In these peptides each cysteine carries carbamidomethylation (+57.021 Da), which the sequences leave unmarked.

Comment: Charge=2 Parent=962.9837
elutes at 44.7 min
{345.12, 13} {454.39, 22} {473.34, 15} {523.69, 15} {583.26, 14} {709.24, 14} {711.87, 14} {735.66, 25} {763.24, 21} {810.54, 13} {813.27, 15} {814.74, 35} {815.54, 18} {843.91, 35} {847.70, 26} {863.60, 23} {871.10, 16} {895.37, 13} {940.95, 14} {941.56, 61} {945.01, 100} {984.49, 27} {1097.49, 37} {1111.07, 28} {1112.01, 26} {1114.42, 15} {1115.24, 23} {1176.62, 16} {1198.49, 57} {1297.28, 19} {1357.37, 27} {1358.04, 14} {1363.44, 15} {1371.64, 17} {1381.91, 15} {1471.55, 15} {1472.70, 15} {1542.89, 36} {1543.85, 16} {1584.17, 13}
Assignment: IINISSVSGLMGNAGQSNY
Posterior probability: 99%
Modifications: none; Molecular formula: C81H133N23O29S; Calculated mass: 1923.9360 Da; Precursor neutral mass: 1923.953 Da; Peptide ends: one end was not made by the enzyme; Order taken from the database: I1-I4, G9-L10, M11-Q16, S17-Y19
Fragment annotation:
b4	454.39
b7-H2O	709.24
b8	814.74
b8 13C	815.54
y9	941.56
b10	984.49
b11-H2O	1097.49
y12	1198.49
y13	1297.28
y15	1471.55
y15 13C	1472.70
b16	1542.89
b16 13C	1543.85

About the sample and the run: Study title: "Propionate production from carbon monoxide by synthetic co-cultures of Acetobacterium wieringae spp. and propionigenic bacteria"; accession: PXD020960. Organisms in this study: Acetobacterium wieringae and Anaerotignum neopropionicum DSM 3847. The peptides result from digestion with trypsin. These are CID spectra acquired on LTQ Orbitrap. Expect fragment mass errors of up to 0.5 m/z.